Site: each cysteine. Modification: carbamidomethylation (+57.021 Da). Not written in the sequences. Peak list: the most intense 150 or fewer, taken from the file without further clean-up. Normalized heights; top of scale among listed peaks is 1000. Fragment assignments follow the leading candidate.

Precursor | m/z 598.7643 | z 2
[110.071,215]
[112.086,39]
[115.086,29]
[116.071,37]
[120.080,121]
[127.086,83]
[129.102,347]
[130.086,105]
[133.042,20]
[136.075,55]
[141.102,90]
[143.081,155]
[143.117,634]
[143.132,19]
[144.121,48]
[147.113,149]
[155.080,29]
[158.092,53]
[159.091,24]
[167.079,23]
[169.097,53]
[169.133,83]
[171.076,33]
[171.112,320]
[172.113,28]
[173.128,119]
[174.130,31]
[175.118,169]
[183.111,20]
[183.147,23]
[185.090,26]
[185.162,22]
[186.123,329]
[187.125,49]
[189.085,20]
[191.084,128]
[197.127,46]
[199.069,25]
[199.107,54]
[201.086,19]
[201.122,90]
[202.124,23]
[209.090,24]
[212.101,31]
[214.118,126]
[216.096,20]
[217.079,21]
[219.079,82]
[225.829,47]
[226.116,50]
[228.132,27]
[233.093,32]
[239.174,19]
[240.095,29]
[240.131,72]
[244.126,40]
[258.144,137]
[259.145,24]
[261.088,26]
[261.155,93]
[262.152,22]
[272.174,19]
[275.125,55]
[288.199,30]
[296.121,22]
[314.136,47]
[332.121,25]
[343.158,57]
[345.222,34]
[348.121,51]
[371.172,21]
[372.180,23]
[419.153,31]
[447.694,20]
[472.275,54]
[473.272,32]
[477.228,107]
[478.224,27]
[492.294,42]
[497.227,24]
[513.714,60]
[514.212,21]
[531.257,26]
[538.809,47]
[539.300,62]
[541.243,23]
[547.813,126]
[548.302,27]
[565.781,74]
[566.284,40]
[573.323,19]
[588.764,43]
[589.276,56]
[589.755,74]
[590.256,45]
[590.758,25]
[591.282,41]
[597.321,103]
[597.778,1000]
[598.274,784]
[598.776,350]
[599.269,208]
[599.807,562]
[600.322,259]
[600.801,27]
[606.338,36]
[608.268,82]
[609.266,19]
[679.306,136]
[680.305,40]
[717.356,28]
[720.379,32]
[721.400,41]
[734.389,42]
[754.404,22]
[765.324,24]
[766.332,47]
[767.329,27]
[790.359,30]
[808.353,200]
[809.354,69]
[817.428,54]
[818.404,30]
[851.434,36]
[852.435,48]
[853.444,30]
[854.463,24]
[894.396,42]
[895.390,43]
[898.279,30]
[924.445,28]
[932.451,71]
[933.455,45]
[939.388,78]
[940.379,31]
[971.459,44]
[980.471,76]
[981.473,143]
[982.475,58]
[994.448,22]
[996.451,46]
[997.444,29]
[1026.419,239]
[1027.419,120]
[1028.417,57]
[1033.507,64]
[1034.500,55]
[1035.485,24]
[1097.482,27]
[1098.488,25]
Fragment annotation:
ion	m/z
y1-H2O	129.102
y1-NH3	130.086
a2	143.117
a2 isotope	144.121
y1	147.113
b2	171.112
b2 isotope	172.113
b3-H2O	240.131
y2-NH3	244.126
b3	258.144
b3 isotope	259.145
y2	261.155
internal SME	348.121
b4-H2O	371.172
y4	477.228
y9(2+)	513.714
y9(2+) isotope	514.212
precursor-H2O(2+)	589.755
precursor-H2O(2+) isotope	590.256
precursor-H2O(2+) 2nd isotope	590.758
y5	608.268
y6	679.306
y6 isotope	680.305
y7	808.353
y7 isotope	809.354
y8	939.388
y9	1026.419
y9 isotope	1027.419
y9 2nd isotope	1028.417
Candidate peptides:
#1 GISMEAMSENK | near certain, 99%
Modifications: none
Elemental formula: C47H81N13O19S2
Calculated monoisotopic mass: 1195.5213 Da
Error: -6.1 ppm
Share of listed intensity explained: 28%
Cleavage: one end was not made by the enzyme
Residues the ladder does not order: G1-I2, S8-E9

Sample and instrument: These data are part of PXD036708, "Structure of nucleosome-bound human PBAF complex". Sample: Homo sapiens. Structural study of the recombinant 13-subunit human PBAF chromatin remodeling complex bound to an in vitro acetylated nucleosome in the ADP-BeF3 state. Cross-linking mass spectrometry of the PBAF-nucleosome complex supported cryo-EM model building; the three runs are repeat injections of one cross-linked sample. Sample conditions: strain: Expi293F; material: purified recombinant PBAF complex bound to acetylated nucleosome; treatment: DSS cross-linking with ADP-BeF3. Protein cleavage by trypsin. Fragmentation by HCD; spectra measured on Q Exactive.